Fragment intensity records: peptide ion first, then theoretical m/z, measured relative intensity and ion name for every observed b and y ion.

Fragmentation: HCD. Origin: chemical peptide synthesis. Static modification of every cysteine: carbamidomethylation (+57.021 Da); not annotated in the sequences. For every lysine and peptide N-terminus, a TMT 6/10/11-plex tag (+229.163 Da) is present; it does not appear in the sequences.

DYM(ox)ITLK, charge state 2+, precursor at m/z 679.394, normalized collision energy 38
345.1971 999 b1+
376.2757 619 y1+
489.3598 310 y2+
508.2605 320 b2+
590.4075 380 y3+
655.2959 100 b3+
703.4915 160 y4+
768.3799 30 b4+
869.4276 30 b5+
982.5117 20 b6+
1013.5903 10 y6+

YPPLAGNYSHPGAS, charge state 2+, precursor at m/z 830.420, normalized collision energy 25
177.0870 10 y2+
331.1612 999 y4+
393.2336 799 b1+
468.2201 110 y5+
490.2863 40 b2+
555.2521 40 y6+
634.3069 330 y13++
665.3431 689 b10++
700.4232 50 b4+
713.8694 40 b11++
718.3155 20 y7+
771.4603 60 b5+
777.8987 569 b13++
828.4817 20 b6+
889.3799 30 y9+
942.5247 30 b7+
960.4170 20 y10+
1105.5880 50 b8+
1170.5538 40 y12+
1192.6200 170 b9+
1267.6066 290 y13+
1329.6790 260 b10+

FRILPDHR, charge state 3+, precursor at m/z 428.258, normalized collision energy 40
175.1190 739 y1+
262.6324 30 y4++
267.1735 380 b2++
312.1779 999 y2+
323.7155 60 b3++
377.2386 100 b1+
380.2576 80 b4++
427.2048 30 y3+
428.7840 70 b5++
486.2974 270 b6++
524.2576 110 y4+
533.3397 40 b2+
554.8269 20 b7++
637.3416 10 y5+
646.4238 20 b3+
750.4257 10 y6+
759.5079 30 b4+
971.5876 10 b6+

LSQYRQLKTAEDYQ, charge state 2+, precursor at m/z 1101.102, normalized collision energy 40
147.0764 230 y1+
310.1397 90 y2+
343.2543 629 b1+
430.2863 370 b2+
558.3448 480 b3+
721.4082 330 b4+
738.4586 340 b8++
788.9824 130 b9++
824.5010 140 b10++
877.5093 290 b5+
889.0223 330 b11++
946.5357 999 b12++
1005.5679 150 b6+
1083.5520 90 y7+
1118.6520 190 b7+

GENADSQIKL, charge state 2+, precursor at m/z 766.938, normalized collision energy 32
287.1917 80 b1+
416.2343 220 b2+
489.3598 360 y2+
530.2772 150 b3+
601.3143 120 b4+
602.4438 150 y3+
701.3906 999 b9++
716.3412 899 b5+
730.5024 50 y4+
803.3733 90 b6+
817.5345 619 y5+
931.4319 200 b7+
932.5614 80 y6+
1003.5985 70 y7+
1044.5159 180 b8+
1117.6415 120 y8+
1246.6841 50 y9+

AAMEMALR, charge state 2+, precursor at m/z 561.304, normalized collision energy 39
175.1190 999 y1+
288.2030 50 y2+
301.2073 230 b1+
359.2401 50 y3+
372.2444 200 b2+
490.2806 260 y4+
503.2849 180 b3+
619.3232 40 y5+
632.3275 569 b4+
750.3637 60 y6+
763.3680 370 b5+
821.4008 130 y7+
834.4051 360 b6+
947.4892 80 b7+

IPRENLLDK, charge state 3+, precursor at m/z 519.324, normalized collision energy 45
298.7077 150 b3++
343.2543 999 b1+
363.2290 50 b4++
376.2757 809 y1+
420.2505 140 b5++
440.3070 30 b2+
476.7925 50 b6++
491.3027 559 y2+
533.3345 50 b7++
590.8480 200 b8++
596.4081 10 b3+
604.3867 350 y3+
607.3588 160 y8++
717.4708 70 y4+
725.4507 10 b4+
831.5137 50 y5+
952.5778 40 b6+
960.5563 50 y6+
1065.6617 10 b7+
1180.6887 30 b8+

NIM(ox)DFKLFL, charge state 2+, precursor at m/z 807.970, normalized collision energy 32
279.1703 31 y2+
344.2131 773 b1+
457.2972 587 b2+
604.3326 113 b3+
612.3466 494 b6++
668.8886 896 b7++
719.3596 433 b4+
742.4228 968 b8++
749.5123 175 y4+
866.4280 72 b5+
896.5807 999 y5+
1011.6076 175 y6+
1158.6431 113 y7+
1271.7271 103 y8+

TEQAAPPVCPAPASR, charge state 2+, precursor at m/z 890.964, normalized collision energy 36
175.1190 130 y1+
331.2179 130 b1+
430.2408 100 y4+
460.2605 220 b2+
526.2713 40 y10++
588.3190 370 b3+
598.3307 140 y6+
659.3562 579 b4+
730.3933 789 b5+
758.3614 60 y7+
827.4460 120 b6+
954.4825 160 y9+
1023.5672 90 b8+
1051.5353 999 y10+
1122.5724 300 y11+
1183.5979 80 b9+
1193.6095 190 y12+
1321.6681 150 y13+
1450.7107 120 y14+
1606.8097 60 b14+

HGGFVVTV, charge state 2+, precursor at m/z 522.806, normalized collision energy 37
118.0863 70 y1+
219.1339 460 y2+
314.6739 360 b4++
364.2081 190 b5++
367.2291 100 b1+
413.7423 20 b6++
424.2506 30 b2+
464.2661 20 b7++
481.2720 200 b3+
628.3405 999 b4+
727.4089 719 b5+
826.4773 160 b6+

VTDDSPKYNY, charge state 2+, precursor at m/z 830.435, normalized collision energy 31
329.2386 430 b1+
430.2863 100 b2+
545.3132 559 b3+
601.3451 330 b7++
660.3402 999 b4+
682.8768 330 b8++
739.8982 509 b9++
747.3722 270 b5+
844.4250 30 b6+
913.4981 390 y5+
1000.5301 829 y6+
1115.5570 340 y7+
1230.5840 130 y8+
1331.6317 460 y9+

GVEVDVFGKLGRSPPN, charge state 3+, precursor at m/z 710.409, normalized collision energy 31
230.1135 70 y2+
287.1917 40 b1+
327.1663 350 y3+
386.2601 50 b2+
414.1983 50 y4+
515.3027 90 b3+
549.3351 20 y8++
577.8458 60 y9++
614.3711 30 b4+
627.3209 50 y6+
651.3800 60 y10++
695.4108 160 b9++
700.9142 999 y11++
729.3980 579 b5+
740.4050 30 y7+
751.9528 80 b10++
758.4277 20 y12++
780.4635 30 b11++
807.9619 50 y13++
828.4664 60 b6+
858.5141 40 b12++
872.4832 30 y14++
902.0301 60 b13++
922.0174 20 y15++
1154.6843 20 y9+